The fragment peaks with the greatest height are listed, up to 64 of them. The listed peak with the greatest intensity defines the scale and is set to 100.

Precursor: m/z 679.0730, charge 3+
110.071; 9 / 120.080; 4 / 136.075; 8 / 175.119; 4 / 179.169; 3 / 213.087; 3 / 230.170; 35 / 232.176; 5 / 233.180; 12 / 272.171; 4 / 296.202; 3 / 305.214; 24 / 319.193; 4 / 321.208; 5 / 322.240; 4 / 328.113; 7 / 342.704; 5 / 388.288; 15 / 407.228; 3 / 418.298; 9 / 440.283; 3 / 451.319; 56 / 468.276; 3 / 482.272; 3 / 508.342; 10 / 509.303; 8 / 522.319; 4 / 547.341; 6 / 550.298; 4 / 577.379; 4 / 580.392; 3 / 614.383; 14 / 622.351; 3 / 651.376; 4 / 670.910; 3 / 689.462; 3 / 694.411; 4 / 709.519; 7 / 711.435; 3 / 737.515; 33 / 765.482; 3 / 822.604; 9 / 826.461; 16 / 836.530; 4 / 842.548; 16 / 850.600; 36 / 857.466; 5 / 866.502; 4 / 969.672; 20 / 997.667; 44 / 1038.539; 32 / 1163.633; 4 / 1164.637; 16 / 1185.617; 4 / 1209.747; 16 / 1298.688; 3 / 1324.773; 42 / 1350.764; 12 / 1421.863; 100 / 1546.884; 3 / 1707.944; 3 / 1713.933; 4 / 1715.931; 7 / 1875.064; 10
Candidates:
* (tmtpro)-K(tmtpro)LFPDDPYK(tmtpro) (0.99)
Modifications: a TMTpro tag on the N-terminus, a TMTpro tag on K1 and a TMTpro tag on K9
From protein: Glutathione S-transferase omega-1 (Gsto1, O09131)
Position in protein: 101-109
Taxon: Mus musculus
Measured neutral mass: 2034.197 Da
Explained peaks: y1 (451.319), y2 (614.383), y3 (711.435), y4 (826.461), y6 (1038.539), y7 (1185.617), y8 (1298.688), b1 (737.515), b2 (850.600), b3 (997.667), b5 (1209.747), b6 (1324.773), y3-NH3 (694.411), a1 (709.519), a2 (822.604), a3 (969.672), int PD (213.087), int PDD (328.113), immonium F (120.080), immonium Y (136.075), cleaved tag (305.214)

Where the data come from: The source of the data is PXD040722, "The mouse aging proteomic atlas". Biological source: Mus musculus. The sample: strain: C57BL/6J; genotype: wild type; mixed in run: ages 6, 15, 24 and 30 months. The protease used was trypsin. Instrument = Orbitrap Fusion Lumos.